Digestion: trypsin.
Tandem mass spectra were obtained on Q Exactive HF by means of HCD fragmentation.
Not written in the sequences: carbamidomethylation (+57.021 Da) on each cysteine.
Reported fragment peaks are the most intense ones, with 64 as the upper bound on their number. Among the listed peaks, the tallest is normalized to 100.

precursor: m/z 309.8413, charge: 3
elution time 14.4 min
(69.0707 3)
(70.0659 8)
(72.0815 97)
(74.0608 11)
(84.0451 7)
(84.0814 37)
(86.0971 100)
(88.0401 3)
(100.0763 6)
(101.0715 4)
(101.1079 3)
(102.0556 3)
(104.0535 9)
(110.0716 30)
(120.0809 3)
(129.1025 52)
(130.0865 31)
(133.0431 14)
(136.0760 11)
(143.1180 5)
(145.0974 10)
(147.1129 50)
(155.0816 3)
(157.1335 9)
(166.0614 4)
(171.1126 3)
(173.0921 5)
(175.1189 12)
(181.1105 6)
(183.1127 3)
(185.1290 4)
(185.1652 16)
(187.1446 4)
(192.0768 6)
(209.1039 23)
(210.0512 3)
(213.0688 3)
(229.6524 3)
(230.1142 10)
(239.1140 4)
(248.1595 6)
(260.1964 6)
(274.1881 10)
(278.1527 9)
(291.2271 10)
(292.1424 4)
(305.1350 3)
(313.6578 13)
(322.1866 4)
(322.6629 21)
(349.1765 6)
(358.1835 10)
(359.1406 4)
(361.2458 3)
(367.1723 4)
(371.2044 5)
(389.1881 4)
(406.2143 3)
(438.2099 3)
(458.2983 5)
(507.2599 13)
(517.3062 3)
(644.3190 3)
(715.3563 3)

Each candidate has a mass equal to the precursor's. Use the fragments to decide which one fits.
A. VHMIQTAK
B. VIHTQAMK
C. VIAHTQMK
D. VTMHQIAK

The answer is C, VIAHTQMK.

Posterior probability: 99%
Assigned peaks: 86.10: immonium L/I, 72.08: immonium V, 129.10: y1-H2O, 147.11: y1, 84.08: immonium K-NH3, 130.09: y1-NH3, 110.07: immonium H, 209.10: int AH, 322.66: y5 2+, 185.17: a2, 507.26: y4, 313.66: y5-H2O 2+, 74.06: y1 2+, 358.18: y6 2+, 230.11: int TQ, 104.05: immonium M, 278.15: y2, 157.13: int IA-CO, 84.05: immonium Q-NH3, 349.18: y6-H2O 2+, 181.11: int AH-CO, 239.11: int HT, 367.17: int HTQ, 389.19: y3-NH3, 185.13: int IA, 101.07: immonium Q, 322.19: int IAH, 644.32: y5, 715.36: y6, 101.11: immonium K, 406.21: y3, 438.21: int AHTQ